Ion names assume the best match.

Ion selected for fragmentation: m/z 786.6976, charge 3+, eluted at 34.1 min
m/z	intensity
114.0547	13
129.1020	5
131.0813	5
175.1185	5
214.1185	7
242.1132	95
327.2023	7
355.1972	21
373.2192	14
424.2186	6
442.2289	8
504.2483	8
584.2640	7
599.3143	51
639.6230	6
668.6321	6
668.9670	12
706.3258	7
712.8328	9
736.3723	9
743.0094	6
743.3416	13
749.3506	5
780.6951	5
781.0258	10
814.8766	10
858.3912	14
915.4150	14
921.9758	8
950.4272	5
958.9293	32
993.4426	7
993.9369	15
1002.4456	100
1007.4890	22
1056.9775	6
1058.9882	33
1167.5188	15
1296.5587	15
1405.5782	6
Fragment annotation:
175.1185  y1
373.2192  y3
599.3143  y5
736.3723  y6
1007.4890  y9
504.2483  y9++
1167.5188  y10
584.2640  y10++
1296.5587  y11
712.8328  y12++
814.8766  y14++
858.3912  y15++
915.4150  y16++
958.9293  y17++
1002.4456  y18++
668.6321  y18+++
1058.9882  y19++
706.3258  y19+++
114.0547  b1
242.1132  b2
355.1972  b3
442.2289  b4
993.4426  b18++
993.9369  y18-NH3++
424.2186  b4-H2O
214.1185  a2
327.2023  a3
780.6951  precursor-H2O+++
781.0258  precursor-NH3+++
668.9670  y18+++ isotope
Best hit: (ac)-AQISSNSGFKEC(cam)PSSHPEPTR
ID confidence: almost certain
Lower-ranked matches: none
Monoisotopic mass: 2357.0706 Da | Precursor mass error: +0.1 ppm | From protein: Phosphatidylinositol 4-phosphate 3-kinase C2 domain-containing subunit alpha (PIK3C2A, O00443) | Precursor neutral mass: 2357.071 Da | Stretches of unproven order: G8-F9, P13-S15, P17-E18, P19-T20

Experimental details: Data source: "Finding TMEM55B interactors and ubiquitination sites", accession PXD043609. Sample: Homo sapiens. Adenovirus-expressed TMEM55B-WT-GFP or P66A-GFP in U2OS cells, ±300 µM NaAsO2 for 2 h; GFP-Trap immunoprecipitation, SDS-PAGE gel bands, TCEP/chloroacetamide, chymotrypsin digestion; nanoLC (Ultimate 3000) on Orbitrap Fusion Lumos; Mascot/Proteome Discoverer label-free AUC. Recorded for this sample: strain: U2OS; material: cells; genotype: overexpression of TMEM55B-GFP; extract: GFP immunoprecipitation, gel bands. Peptides were fragmented with HCD and the spectra were recorded on Orbitrap Fusion Lumos.